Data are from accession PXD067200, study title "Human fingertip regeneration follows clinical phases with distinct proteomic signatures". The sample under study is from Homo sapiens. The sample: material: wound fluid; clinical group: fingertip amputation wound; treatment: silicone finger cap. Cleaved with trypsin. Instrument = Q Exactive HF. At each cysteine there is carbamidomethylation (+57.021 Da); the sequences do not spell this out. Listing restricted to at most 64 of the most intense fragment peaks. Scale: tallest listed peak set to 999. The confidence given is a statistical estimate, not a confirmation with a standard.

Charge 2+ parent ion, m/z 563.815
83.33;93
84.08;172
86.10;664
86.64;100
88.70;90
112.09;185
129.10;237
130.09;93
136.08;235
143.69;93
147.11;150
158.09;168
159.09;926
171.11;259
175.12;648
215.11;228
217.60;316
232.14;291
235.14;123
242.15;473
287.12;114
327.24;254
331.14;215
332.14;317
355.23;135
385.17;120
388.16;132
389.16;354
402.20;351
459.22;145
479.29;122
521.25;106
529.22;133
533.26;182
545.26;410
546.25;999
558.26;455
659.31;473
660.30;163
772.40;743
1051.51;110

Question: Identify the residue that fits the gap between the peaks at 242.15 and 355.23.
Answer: Here the gap is 113.08, a match for leucine or isoleucine (L/I) with its residue mass of 113.08.

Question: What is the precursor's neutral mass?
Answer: By the relation M = (m/z − 1.00728) × 2, M is 1125.615 Da.

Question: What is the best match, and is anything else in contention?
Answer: LGAILTPNDGR (confidence 99%)

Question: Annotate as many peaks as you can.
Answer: 86.10 [imm. L/I] | 112.09 [imm. R-NH3] | 158.09 [y1-NH3] | 171.11 [b2] | 175.12 [y1] | 215.11 [y2-NH3] | 232.14 [y2] | 242.15 [b3] | 327.24 [a4] | 355.23 [b4] | 558.26 [y5] | 659.31 [y6] | 772.40 [y7]

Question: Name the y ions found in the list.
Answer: y1, y2, y5, y6 and y7.

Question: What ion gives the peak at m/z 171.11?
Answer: Assignment for m/z 171.11: b2, i.e. the first 2 residues (LG), charge 1+.